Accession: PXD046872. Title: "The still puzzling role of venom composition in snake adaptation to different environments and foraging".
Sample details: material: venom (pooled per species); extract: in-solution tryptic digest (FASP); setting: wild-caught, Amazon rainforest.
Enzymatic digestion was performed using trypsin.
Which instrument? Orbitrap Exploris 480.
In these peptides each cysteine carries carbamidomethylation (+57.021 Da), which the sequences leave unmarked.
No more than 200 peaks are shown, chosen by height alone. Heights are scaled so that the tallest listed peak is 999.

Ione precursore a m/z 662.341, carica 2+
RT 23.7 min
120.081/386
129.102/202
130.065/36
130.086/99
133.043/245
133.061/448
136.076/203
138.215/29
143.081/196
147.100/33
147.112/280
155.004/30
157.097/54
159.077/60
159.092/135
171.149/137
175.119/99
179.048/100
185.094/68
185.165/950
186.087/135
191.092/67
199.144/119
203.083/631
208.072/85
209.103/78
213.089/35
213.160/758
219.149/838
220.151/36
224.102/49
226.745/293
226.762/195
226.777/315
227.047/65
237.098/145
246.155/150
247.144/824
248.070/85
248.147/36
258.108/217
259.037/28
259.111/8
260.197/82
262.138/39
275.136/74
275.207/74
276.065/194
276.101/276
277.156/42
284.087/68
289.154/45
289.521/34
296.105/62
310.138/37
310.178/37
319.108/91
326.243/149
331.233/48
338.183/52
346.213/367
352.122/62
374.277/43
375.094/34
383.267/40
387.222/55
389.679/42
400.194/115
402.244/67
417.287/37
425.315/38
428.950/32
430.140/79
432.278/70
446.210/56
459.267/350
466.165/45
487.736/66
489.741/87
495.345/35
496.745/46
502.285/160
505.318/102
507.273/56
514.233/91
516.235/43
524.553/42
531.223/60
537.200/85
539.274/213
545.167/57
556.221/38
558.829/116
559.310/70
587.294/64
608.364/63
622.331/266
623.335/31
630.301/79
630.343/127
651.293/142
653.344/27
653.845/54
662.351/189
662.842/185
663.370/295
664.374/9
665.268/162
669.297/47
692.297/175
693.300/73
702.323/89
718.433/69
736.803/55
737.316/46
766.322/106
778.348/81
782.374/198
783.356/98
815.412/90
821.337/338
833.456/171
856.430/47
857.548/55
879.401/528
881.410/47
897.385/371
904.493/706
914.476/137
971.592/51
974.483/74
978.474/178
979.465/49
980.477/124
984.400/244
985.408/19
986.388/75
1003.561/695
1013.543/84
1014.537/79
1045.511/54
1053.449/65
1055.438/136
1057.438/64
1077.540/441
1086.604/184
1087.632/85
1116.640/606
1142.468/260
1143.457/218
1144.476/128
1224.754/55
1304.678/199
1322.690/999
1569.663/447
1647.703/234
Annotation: y1 at 147.112; y2 at 310.178; y4 at 514.233; y5 at 651.293; y6 at 766.322; y7 at 879.401; y8 at 978.474; y8^2 at 489.741; y9 at 1077.540; y9^2 at 539.274; b2 at 247.144; b3 at 346.213; y1-H2O at 129.102; y1-NH3 at 130.086; y5-CH4SO at 587.294; y6-CH4SO at 702.323; y8-CH4SO at 914.476; y9-CH4SO at 1013.543; y9-CH4SO^2 at 507.273; a2 at 219.149; parent-CH4SO^2 at 630.343; parent-H2O^2 at 653.344; immonium F at 120.081; immonium Y at 136.076; a2+i at 220.151; b2+i at 248.147
Candidates: {"FVVVLDHGM(ox)YK": "almost certain"}
Elemental formula: C62H94N14O16S | Theoretical neutral mass: 1322.6693 Da | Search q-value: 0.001 | Measured neutral mass: 1322.667 Da | Peptide ends: one end was not made by the enzyme | Order not fixed by the main ion series: F1-V2, G8-M9